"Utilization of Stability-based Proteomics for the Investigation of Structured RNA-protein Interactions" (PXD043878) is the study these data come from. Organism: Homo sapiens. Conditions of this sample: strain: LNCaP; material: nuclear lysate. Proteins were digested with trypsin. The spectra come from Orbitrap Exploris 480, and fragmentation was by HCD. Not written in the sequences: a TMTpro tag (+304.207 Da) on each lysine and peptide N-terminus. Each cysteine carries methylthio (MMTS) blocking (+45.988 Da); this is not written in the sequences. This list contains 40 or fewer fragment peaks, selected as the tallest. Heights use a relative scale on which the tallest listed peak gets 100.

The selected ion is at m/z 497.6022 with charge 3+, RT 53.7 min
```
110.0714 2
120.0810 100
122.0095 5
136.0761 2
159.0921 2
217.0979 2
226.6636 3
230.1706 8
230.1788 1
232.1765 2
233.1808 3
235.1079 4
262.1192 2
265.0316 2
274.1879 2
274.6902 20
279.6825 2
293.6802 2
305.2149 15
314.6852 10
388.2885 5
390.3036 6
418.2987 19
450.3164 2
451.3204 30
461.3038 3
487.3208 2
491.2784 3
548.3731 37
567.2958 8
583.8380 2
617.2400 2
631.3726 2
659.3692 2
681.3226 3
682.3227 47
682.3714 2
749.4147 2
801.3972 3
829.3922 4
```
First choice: LCDFNPK, probability 99%
Mods: only the fixed ones
Theoretical neutral mass: 1489.7918 Da
Intensity explained: 78%
Cleavages seen: 6 of 6
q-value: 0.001
Observed mass: 1489.785 Da
Residues the ladder does not order: none
Assignments: 120.0810 -> imm(F); 262.1192 -> internal FN; 265.0316 -> internal CD; 274.6902 -> y2++; 305.2149 -> cleaved tag; 390.3036 -> a1; 418.2987 -> b1; 451.3204 -> y1; 548.3731 -> y2; 567.2958 -> b2; 682.3227 -> b3; 801.3972 -> a4; 829.3922 -> b4